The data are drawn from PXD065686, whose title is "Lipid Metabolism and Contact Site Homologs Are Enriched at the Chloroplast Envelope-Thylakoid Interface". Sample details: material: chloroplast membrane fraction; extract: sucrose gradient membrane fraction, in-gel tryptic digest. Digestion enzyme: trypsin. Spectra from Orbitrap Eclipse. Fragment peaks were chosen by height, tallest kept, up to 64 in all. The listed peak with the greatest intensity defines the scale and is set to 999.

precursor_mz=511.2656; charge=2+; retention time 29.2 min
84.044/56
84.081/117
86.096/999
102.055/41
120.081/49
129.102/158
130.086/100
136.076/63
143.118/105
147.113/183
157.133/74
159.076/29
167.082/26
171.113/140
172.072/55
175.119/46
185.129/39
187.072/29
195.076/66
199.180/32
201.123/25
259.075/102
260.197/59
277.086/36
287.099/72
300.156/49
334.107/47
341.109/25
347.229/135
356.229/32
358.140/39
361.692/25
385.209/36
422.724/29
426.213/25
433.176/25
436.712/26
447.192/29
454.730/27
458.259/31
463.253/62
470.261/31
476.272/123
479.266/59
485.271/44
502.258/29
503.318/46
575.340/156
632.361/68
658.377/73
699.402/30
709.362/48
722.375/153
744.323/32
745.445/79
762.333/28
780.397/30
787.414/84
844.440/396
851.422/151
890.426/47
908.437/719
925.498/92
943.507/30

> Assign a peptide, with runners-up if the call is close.
  IGEM[Oxidation]VESIK (99%)

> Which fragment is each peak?
147.11: y1; 260.20: y2; 347.23: y3; 476.27: y4; 575.34: y5; 722.38: y6; 361.69: y6++; 851.42: y7; 426.21: y7++; 908.44: y8; 171.11: b2; 300.16: b3; 447.19: b4; 762.33: b7; 129.10: y1-H2O; 130.09: y1-NH3; 458.26: y4-H2O; 658.38: y6-CH4SO; 787.41: y7-CH4SO; 844.44: y8-CH4SO; 890.43: y8-H2O; 744.32: b7-H2O; 143.12: a2; 479.27: p-CH4SO++; 502.26: p-H2O++; 159.08: GE-CO internal; 187.07: GE internal; 201.12: SI internal; 259.08: EM[Oxidation]-H2O internal; 277.09: EM[Oxidation] internal; 334.11: GEM[Oxidation] internal; 433.18: GEM[Oxidation]V internal; 84.04: imm E-H2O; 84.08: imm K-NH3; 86.10: imm L/I; 102.06: imm E

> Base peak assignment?
The annotation at m/z 86.096 is imm L/I, which stands for the immonium ion of leucine or isoleucine.

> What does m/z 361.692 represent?
Ion y6++ is the peak at m/z 361.692: the last 6 residues (MVESIK), charge 2+.

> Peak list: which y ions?
y1, y2, y3, y4, y5, y6, y7 and y8.